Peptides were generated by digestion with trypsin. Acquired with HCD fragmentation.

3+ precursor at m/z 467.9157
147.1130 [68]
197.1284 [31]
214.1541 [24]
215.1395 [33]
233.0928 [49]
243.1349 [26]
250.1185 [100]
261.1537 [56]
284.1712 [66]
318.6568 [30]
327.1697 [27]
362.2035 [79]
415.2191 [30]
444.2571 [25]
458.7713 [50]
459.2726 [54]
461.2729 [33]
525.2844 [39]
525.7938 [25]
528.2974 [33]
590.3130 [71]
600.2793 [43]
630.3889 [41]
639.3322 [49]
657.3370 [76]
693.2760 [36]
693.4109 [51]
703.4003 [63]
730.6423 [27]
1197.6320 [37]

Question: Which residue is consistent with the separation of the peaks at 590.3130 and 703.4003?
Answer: The residue mass of leucine or isoleucine (L/I) is 113.0841, which matches the gap of 113.0873.

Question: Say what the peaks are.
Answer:
147.11  y1
261.15  y2
362.20  y3
461.27  y4
590.31  y5
600.28  b5
703.40  y6

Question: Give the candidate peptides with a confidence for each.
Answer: EKNNNVIEVTNK - near certain

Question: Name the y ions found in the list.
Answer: y1, y2, y3, y4, y5 and y6.

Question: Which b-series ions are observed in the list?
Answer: b5.

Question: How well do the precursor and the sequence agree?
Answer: Calculation gives m/z 467.9159, hence an error of -0.5 ppm.